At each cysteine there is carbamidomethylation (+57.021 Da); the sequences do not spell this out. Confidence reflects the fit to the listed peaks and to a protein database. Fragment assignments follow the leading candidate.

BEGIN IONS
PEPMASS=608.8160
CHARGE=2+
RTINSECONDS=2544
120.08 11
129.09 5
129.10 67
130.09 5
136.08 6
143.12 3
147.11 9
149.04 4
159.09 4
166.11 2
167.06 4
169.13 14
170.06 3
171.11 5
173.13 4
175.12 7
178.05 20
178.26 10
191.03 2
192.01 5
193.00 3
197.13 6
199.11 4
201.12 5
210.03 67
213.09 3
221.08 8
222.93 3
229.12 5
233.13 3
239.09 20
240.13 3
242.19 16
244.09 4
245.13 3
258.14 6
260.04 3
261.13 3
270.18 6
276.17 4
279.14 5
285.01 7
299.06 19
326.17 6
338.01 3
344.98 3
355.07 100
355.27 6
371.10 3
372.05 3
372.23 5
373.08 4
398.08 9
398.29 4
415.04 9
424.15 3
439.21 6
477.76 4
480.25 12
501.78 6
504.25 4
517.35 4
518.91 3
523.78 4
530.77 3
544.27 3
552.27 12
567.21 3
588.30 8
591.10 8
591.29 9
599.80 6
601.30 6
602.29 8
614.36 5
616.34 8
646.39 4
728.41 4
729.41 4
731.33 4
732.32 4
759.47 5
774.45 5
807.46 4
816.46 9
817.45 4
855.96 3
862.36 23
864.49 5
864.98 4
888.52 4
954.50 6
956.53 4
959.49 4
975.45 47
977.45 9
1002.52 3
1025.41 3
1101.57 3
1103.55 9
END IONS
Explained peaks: 147.11 y1 +K, 439.21 y3 +YE, 602.29 y4 +Y, 731.33 y5 +E, 862.36 y6 +M, 975.45 y7 +I, 1103.55 y8 +K, 552.27 y8^2, 242.19 b2 +LK, 355.27 b3 +I, 129.10 y1-H2O, 130.09 y1-NH3, 258.14 y2-H2O, 599.80 precursor-H2O^2, 136.08 Imm-Y
Sequence: LKIMEYYEK (confidence 99%)
Modified residues: none | Molecular formula: C57H89N11O16S | Precursor error: -2.9 ppm | Bonds covered: 7 of 8 | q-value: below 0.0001 | Protein: V-type proton ATPase subunit E 1 (Atp6v1e1, P50518) | Residues: 51-59 | Species: Mus musculus | Precursor neutral mass: 1215.617 Da

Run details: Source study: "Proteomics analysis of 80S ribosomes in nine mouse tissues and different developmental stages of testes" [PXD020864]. The specimen is from Mus musculus. Sample details: material: kidney; time: adult; extract: 80S ribosome (monosome) proteins. Proteins were cut into peptides with trypsin. The instrument was Orbitrap Fusion Lumos, and the fragmentation method was HCD.